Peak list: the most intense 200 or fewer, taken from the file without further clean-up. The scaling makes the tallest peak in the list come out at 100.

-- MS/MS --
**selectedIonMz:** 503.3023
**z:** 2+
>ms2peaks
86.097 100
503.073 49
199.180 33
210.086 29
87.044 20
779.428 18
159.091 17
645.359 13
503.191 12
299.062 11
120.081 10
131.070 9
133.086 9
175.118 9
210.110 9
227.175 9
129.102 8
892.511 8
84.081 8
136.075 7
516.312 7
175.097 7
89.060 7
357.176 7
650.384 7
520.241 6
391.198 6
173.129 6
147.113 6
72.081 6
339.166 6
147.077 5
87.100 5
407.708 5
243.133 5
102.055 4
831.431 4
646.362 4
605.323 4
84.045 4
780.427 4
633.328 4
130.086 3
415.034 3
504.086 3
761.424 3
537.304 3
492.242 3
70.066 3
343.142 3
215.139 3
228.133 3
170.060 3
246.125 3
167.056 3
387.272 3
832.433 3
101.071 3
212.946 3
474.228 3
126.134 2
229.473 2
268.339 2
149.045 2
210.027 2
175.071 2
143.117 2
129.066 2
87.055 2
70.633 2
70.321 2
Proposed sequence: LLFIKN(+0.98)EK
Conf.: very strong
Close rivals: none
Monoisotopic mass: 1004.5906 Da
Explained intensity: 38%
Matched peaks:
- 147.113: y(1)+
- 779.428: y(6)+
- 892.511: y(7)+
- 227.175: b(2)+
- 129.102: y(1)-H2O+
- 130.086: y(1)-NH3+
- 761.424: y(6)-H2O+
- 199.180: a(2)+
- 84.045: imm E-H2O
- 84.081: imm K-NH3
- 86.097: imm L/I
- 102.055: imm E
- 120.081: imm F
- 87.100: imm L/I M+1
- 780.427: y(6)+ M+1

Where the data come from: The sample was prepared from Plasmodium berghei anka. The study seeks kinetochore and spindle assembly checkpoint proteins in apicomplexan parasites, which lack most canonical kinetochore components. Tagged candidate proteins in Plasmodium berghei were immunoprecipitated and their interacting partners identified by LC-MS/MS, leading to nine new apicomplexan kinetochore proteins. Sample conditions: strain: ANKA; extract: immunoprecipitation (on-bead digest). Recorded on Q Exactive HF.